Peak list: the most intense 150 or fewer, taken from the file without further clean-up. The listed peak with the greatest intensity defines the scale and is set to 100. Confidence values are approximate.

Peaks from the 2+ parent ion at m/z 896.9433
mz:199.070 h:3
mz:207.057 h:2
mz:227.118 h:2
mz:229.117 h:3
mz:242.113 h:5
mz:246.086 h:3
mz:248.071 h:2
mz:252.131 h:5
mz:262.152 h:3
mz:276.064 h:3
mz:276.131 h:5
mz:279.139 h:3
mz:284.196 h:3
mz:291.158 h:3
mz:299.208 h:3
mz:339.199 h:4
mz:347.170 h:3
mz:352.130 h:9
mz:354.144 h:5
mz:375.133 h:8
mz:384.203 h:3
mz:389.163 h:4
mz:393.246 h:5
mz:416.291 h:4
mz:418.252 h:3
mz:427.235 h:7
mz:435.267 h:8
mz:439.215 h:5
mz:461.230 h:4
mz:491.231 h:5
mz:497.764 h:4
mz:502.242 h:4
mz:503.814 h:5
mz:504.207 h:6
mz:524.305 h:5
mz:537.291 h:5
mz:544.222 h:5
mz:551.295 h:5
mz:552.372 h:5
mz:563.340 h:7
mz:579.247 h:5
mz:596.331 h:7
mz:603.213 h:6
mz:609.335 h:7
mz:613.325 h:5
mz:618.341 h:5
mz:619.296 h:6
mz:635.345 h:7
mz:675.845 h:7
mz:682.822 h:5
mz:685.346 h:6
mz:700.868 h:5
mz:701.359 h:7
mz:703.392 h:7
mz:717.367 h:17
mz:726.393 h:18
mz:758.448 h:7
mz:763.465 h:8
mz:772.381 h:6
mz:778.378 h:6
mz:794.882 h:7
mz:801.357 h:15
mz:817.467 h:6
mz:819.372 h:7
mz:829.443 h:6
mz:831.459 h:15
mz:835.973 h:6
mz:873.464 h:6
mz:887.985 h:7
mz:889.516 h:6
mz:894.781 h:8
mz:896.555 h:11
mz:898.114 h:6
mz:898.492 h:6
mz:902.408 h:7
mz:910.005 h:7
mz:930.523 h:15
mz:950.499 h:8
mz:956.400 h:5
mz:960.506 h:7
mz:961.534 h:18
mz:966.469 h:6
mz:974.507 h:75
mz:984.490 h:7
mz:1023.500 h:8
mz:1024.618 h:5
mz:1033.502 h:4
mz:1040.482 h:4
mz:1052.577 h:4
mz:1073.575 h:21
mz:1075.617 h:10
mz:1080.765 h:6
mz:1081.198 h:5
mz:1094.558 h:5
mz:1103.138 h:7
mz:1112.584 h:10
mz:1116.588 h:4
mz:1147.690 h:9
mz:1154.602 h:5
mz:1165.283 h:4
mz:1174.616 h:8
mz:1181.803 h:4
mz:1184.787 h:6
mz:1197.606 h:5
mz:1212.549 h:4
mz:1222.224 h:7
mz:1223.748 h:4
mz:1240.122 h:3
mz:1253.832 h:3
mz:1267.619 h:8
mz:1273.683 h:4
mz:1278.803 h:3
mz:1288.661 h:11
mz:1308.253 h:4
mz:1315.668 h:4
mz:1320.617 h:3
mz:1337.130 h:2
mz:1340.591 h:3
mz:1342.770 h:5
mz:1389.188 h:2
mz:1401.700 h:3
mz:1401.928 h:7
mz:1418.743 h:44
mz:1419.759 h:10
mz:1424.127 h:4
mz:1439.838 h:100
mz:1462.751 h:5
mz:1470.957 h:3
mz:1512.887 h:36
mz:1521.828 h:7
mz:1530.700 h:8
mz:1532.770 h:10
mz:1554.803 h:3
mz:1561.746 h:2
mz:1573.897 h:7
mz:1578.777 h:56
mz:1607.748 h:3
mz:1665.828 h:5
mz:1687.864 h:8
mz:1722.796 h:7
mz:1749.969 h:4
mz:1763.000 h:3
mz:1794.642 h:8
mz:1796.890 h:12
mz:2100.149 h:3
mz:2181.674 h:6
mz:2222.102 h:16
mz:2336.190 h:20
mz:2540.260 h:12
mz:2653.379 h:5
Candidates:
1) VDC(+57.02)PFTVTFYGALFR [99%]
Modifications: carbamidomethylation on C3; Molecular formula: C85H121N19O22S; Monoisotopic mass: 1791.8654 Da; Precursor error: +3.7 ppm; Matched intensity: 26%; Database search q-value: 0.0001; Observed mass: 1791.872 Da; Specificity: one end was not made by the enzyme
Peaks accounted for:
974.507	y8
1578.777	y13
1418.743	y12
1073.575	y9
726.393	y6
801.357	b7-H2O
1419.759	y12 13C
375.133	b3
1174.616	y10
435.267	y3
819.372	b7
902.408	b8-H2O
701.359	y12-NH3++
873.464	y7
700.868	y12-H2O++
537.291	y9++
1212.549	b10-H2O
1340.591	b12-H2O
1401.700	y12-NH3
1561.746	y13-NH3

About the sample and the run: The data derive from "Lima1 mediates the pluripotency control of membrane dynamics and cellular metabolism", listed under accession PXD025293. Species: Mus musculus. Conditions of this sample: treatment: proximity-dependent biotinylation of Lima1 interactors; extract: anti-biotin antibody enrichment of biotinylated peptides. Proteins were digested with trypsin. The spectra were recorded on timsTOF Pro. Fragments with a clear isotope pattern were recalculated as singly charged ions.